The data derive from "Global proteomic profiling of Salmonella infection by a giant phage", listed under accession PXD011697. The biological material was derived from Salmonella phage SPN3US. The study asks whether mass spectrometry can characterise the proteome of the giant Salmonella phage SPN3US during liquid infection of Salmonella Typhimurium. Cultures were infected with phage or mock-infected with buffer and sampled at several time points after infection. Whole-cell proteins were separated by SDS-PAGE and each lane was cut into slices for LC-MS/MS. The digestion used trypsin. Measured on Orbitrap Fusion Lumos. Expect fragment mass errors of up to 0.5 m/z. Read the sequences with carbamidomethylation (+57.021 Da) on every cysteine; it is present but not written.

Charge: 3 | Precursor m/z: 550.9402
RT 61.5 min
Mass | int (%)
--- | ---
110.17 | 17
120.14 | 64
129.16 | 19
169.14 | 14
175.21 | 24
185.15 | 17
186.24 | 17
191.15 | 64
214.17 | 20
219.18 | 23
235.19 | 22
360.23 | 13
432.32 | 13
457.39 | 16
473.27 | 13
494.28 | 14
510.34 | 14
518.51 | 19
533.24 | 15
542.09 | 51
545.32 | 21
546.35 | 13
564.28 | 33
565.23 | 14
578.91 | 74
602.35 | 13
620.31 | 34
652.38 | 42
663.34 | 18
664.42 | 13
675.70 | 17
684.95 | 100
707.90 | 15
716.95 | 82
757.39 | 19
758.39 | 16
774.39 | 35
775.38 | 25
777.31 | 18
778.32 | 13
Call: AFEM[Oxidation]GWRPDITGVR
Conf.: 99%
PTMs: oxidation on M4
Elemental formula: C73H111N21O21S
Monoisotopic mass: 1649.7984 Da
Precursor error: +0.2 ppm
Bonds covered: 8 of 13
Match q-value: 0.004
Measured neutral mass: 1649.799 Da
Order not shown by the fragments: A1-F2, G5-W6, P8-D9, T11-V13
Fragment annotation:
y1: 175.21
y4: 432.32
y5: 545.32
y7: 757.39
y8^2: 457.39
y10^2: 578.91
y11^2: 652.38
y12^2: 716.95
b2: 219.18
a2: 191.15
imm. F: 120.14